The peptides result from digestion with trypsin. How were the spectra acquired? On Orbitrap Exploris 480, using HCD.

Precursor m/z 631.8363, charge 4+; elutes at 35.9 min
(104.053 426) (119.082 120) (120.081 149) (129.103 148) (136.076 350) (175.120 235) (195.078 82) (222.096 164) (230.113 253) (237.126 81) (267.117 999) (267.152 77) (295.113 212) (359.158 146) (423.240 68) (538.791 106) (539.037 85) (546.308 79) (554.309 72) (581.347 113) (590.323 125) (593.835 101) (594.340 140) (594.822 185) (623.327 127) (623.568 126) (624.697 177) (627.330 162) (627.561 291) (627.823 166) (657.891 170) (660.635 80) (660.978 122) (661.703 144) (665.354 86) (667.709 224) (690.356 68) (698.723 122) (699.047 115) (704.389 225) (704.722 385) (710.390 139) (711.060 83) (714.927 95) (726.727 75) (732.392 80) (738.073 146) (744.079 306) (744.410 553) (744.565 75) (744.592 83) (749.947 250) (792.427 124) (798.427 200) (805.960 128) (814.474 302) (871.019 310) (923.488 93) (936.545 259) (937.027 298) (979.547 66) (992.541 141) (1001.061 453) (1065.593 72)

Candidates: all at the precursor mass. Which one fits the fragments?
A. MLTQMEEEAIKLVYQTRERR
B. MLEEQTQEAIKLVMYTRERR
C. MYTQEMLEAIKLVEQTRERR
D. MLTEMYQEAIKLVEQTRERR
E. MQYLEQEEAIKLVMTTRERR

The answer is C, MYTQEMLEAIKLVEQTRERR. Tally of matched b and y ions: 4 for A, 2 for B, 15 for C, 7 for D and 2 for E.

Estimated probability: 99%
Interpreted peaks: {"104.053": "Imm-M", "136.076": "Imm-Y", "175.120": "y1", "267.117": "a2", "295.113": "b2", "359.158": "int TQE", "423.240": "y6^2", "593.835": "y9^2", "594.340": "y9^2 M+1", "624.697": "y15^3", "627.330": "prec-H2O^4", "657.891": "y10^2", "667.709": "y16^3", "710.390": "y17^3", "744.079": "y18^3", "744.410": "y18^3 M+1", "749.947": "y12^2", "798.427": "y19^3", "805.960": "y13-NH3^2", "814.474": "y13^2", "871.019": "y14^2", "936.545": "y15^2", "992.541": "y16-NH3^2", "1001.061": "y16^2"}